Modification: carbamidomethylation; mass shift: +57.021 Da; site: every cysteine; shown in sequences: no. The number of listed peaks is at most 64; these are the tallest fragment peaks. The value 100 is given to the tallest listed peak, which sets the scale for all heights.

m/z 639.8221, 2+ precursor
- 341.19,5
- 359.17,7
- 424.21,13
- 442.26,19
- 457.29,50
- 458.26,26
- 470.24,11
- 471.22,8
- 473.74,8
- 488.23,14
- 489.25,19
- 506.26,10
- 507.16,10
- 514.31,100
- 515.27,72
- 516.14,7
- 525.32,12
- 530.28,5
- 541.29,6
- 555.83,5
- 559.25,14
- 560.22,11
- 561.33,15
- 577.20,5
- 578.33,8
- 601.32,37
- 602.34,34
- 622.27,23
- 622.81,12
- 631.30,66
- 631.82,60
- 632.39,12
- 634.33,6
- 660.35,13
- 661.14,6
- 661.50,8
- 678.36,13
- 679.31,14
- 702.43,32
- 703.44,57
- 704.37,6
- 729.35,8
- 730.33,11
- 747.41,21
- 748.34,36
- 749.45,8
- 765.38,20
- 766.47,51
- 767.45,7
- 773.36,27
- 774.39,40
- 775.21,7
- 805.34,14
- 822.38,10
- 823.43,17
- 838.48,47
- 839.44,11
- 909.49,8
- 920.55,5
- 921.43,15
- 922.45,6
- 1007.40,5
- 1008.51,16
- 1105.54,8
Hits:
#1 GTISFATSGPNAR: 99%
Modified residues: none; Calculated mass: 1277.6364 Da; Explained intensity: 36%; Cleavages seen: 7 of 12; Source protein: Peptidyl-prolyl cis-trans isomerase (AB1Y20_011971, A0AB34IMU9); Residues: 91-103; Taxon: Prymnesium parvum; Neutral mass: 1277.630 Da; Order not shown by the fragments: G1-I3, P10-R13
Peak assignments: 457.29 is y4 | 514.31 is y5 +G | 601.32 is y6 +S | 702.43 is y7 +T | 773.36 is y8 +A | 920.55 is y9 +F | 1007.40 is y10 +S | 359.17 is b4 | 506.26 is b5 +F | 577.20 is b6 +A | 678.36 is b7 +T | 765.38 is b8 +S | 822.38 is b9 +G | 341.19 is b4-18 | 488.23 is b5-18 | 559.25 is b6-18 | 660.35 is b7-18 | 747.41 is b8-18 | 631.30 is p-18^2

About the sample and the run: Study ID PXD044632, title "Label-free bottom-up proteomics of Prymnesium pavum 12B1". Biological source: Prymnesium parvum. Experimental condition: strain: 12B1; material: lyophilized cell pellet; extract: tryptic peptides (urea/SDS lysate). Proteins were proteolysed with trypsin. The fragmentation method was CID, and the measurements were made on Orbitrap Fusion. MS2 resolution: low (0.5 m/z tolerance).